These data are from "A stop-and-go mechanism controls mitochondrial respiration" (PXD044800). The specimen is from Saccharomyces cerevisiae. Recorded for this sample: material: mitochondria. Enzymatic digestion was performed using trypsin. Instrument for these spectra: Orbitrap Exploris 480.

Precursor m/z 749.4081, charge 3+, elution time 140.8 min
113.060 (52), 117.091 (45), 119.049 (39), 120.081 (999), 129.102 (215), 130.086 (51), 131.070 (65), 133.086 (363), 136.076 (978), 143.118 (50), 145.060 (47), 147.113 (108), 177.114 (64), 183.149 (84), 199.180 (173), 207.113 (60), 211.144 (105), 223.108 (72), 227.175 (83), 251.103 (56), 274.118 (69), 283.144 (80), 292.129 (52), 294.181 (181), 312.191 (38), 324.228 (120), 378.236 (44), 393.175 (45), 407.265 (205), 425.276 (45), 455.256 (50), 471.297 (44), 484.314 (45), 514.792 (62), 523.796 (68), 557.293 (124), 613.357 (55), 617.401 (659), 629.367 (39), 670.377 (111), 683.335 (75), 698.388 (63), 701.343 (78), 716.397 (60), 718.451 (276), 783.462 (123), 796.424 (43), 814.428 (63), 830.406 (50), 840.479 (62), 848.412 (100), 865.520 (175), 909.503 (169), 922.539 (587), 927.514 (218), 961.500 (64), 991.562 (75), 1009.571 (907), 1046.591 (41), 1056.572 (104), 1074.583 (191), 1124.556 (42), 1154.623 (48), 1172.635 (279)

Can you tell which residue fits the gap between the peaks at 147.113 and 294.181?
Between the peaks lies a gap of 147.068, matching phenylalanine (F), for which the residue mass is 147.068.

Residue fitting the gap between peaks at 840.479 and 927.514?
For a gap of 87.035, the match is serine (S), with residue mass 87.032.

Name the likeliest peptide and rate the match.
ILKEEGIGSFYSGFTPILFK
Match confidence: 99%

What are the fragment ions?
* 120.081 = immonium F
* 129.102 = y1-H2O
* 130.086 = y1-NH3
* 136.076 = immonium Y
* 145.060 = internal GS
* 147.113 = y1
* 183.149 = internal PI-CO
* 199.180 = a2
* 211.144 = internal PI
* 223.108 = internal YS-CO
* 227.175 = b2
* 251.103 = internal YS
* 274.118 = internal GSF-H2O
* 292.129 = internal GSF
* 294.181 = y2
* 312.191 = internal TPI
* 324.228 = internal PIL
* 393.175 = internal SGFT
* 407.265 = y3
* 425.276 = internal TPIL
* 455.256 = b9-H2O^2+
* 471.297 = internal PILF
* 484.314 = b4
* 613.357 = b5
* 617.401 = y5
* 670.377 = b6
* 718.451 = y6
* 783.462 = b7
* 840.479 = b8
* 865.520 = y7
* 909.503 = b9-H2O
* 922.539 = y8
* 927.514 = b9
* 991.562 = y9-H2O
* 1009.571 = y9
* 1046.591 = a10
* 1056.572 = b10-H2O
* 1074.583 = b10
* 1154.623 = y10-H2O
* 1172.635 = y10